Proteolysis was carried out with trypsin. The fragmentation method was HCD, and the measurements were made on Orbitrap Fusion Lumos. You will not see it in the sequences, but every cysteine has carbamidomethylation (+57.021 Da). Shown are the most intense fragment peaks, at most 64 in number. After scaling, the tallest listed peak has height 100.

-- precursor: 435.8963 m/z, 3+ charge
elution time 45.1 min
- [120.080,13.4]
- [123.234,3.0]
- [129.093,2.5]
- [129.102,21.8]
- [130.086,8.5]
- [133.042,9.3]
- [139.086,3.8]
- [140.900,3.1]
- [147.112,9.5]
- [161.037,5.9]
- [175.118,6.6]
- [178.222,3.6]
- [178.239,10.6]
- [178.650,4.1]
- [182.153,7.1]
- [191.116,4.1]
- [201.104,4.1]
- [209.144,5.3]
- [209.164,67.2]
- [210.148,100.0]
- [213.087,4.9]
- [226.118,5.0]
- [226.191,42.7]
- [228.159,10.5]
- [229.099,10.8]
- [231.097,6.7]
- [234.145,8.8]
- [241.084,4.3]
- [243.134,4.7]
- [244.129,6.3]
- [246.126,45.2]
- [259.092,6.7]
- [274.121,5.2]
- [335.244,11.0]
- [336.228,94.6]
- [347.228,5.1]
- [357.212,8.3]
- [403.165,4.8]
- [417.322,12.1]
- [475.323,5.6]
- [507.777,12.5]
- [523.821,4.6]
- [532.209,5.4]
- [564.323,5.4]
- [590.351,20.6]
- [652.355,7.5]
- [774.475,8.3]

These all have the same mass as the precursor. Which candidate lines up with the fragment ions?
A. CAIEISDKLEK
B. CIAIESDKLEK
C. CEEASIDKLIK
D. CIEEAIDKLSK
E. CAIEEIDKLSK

The peptide is CIEEAIDKLSK (D). A count of matched b and y ions gives 1 for A, 2 for B, 1 for C, 9 for D and 5 for E.

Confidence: 99%
Fragment assignments: 147.112 y1, 234.145 y2, 347.228 y3, 475.323 y4, 590.351 y5, 774.475 y7, 274.121 b2, 403.165 b3, 532.209 b4, 129.102 y1-18, 130.086 y1-17, 507.777 y9-18^2, 564.323 y10-18^2, 133.042 a1, 246.126 a2, 357.212 int(IDK)